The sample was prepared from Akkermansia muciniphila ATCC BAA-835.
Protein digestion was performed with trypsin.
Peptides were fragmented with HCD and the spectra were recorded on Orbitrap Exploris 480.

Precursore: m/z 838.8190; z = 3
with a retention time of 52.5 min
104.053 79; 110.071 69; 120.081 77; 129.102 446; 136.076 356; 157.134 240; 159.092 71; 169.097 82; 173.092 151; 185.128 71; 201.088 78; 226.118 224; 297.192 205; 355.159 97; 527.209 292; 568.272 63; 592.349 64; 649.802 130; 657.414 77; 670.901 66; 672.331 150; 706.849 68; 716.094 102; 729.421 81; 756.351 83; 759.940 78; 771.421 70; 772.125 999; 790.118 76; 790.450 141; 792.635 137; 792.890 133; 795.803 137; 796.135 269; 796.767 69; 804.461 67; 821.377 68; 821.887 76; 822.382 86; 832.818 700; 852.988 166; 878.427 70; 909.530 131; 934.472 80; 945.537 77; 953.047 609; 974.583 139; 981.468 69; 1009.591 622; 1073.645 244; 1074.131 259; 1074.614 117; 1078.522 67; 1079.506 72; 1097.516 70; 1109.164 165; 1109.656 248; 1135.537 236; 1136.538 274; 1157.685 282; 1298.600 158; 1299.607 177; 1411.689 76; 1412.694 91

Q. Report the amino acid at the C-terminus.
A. Lysine [K].

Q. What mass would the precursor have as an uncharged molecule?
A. 2513.435 Da; that is (m/z − 1.00728) times 3.

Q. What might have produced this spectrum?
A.
1) EAPAKLSLWQRFLGLFGIRPSK (99%)

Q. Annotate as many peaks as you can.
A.
ion	m/z
y6	657.414
y7	804.461
y9	974.583
y13++	759.940
y14++	852.988
y15++	909.530
y16++	953.047
y17++	1009.591
y18++	1073.645
y19++	1109.164
y20++	1157.685
y20+++	772.125
y21+++	795.803
b2	201.088
y1-H2O	129.102
b6-H2O	592.349
b14-H2O++	790.450
a2	173.092
p-H2O+++	832.818
int PAK	297.192
Imm-F	120.081
Imm-W	159.092
y21+++ isotope	796.135
y19++ isotope	1109.656
Probably co-isolated: ALPQEGDPTLMQKIGDMILYGGSYVHETASK, 4+, precursor 838.17. Ions: b2 185.128, y6 672.331, y8 934.472, y10 1078.522, y11 1135.537, y12 1298.600, y13 1411.689